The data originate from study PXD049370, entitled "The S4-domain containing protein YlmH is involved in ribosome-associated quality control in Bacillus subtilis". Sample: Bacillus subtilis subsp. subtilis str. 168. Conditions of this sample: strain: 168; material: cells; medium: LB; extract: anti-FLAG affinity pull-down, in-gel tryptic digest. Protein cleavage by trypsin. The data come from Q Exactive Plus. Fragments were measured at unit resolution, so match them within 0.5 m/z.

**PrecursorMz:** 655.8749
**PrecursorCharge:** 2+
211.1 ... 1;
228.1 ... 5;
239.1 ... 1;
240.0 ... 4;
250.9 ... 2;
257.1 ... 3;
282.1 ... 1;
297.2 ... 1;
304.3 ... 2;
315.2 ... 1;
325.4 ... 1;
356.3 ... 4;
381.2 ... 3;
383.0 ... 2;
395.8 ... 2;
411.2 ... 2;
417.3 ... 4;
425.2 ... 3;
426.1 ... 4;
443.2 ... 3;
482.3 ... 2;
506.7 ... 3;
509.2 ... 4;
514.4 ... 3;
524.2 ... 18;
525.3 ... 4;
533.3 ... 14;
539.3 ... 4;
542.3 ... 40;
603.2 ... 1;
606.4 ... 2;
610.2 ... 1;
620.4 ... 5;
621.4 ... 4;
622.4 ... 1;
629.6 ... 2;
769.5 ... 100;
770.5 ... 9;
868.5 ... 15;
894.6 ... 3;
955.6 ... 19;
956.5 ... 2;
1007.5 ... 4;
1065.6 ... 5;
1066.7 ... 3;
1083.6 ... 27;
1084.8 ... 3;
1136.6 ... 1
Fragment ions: 304.3: y2+ +ER, 417.3: y3+ +L, 769.5: y7+, 868.5: y8+ +V, 955.6: y9+ +S, 1083.6: y10+ +Q, 606.4: y11++ +Q, 228.1: b2+ +VQ, 356.3: b3+ +Q, 443.2: b4+ +S, 542.3: b5+ +V, 894.6: b9+, 1007.5: b10+ +L, 1065.6: y10-H2O+, 533.3: y10-H2O++, 425.2: b4-H2O+, 524.2: b5-H2O+, 514.4: a5+, 770.5: y7+ 13C, 956.5: y9+ 13C, 1084.8: y10+ 13C
Leading candidate: VQQSVIPAALER (confidence 0.98)
Modifications: none
Calculated monoisotopic mass: 1309.7354 Da
Error: -0.1 ppm
Share of listed intensity explained: 81%
Backbone bonds with an ion: 7 of 11
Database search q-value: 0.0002
From protein: ATP-dependent RNA helicase DbpA (dbpA, P42305)
Neutral mass: 1309.735 Da
Order not shown by the fragments: I6-A9, E11-R12